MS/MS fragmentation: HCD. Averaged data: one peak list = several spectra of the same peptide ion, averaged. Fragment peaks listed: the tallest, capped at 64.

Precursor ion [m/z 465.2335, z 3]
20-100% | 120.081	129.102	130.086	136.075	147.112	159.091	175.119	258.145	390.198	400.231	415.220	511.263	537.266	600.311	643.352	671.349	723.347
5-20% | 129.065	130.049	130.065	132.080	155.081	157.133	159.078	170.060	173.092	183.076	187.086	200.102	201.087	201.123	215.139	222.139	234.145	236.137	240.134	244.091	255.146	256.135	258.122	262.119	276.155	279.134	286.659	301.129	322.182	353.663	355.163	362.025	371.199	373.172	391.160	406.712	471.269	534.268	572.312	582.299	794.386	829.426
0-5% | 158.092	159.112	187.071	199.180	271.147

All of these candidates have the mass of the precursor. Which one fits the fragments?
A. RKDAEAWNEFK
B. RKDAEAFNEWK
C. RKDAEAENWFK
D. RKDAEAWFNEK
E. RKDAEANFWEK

D (RKDAEAWFNEK). The b and y ion matches total 9 for A, 8 for B, 8 for C, 11 for D and 9 for E.

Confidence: 0.99
Peak assignments: 147.112 -> y1+, 276.155 -> y2+, 390.198 -> y3+, 537.266 -> y4+, 723.347 -> y5+, 794.386 -> y6+, 400.231 -> b3+, 471.269 -> b4+, 236.137 -> b4++, 600.311 -> b5+, 671.349 -> b6+, 129.102 -> y1-H2O+, 130.086 -> y1-NH3+, 258.145 -> y2-H2O+, 373.172 -> y3-NH3+, 353.663 -> y5-NH3++, 582.299 -> b5-H2O+, 572.312 -> a5+, 643.352 -> a6+, 159.078 -> internal DA-CO, 173.092 -> internal AE-CO, 183.076 -> internal AE-H2O, 187.071 -> internal DA, 201.087 -> internal AE, 244.091 -> internal NE, 258.122 -> internal AW, 262.119 -> internal FN, 391.160 -> internal FNE, 120.081 -> immonium F, 159.091 -> immonium W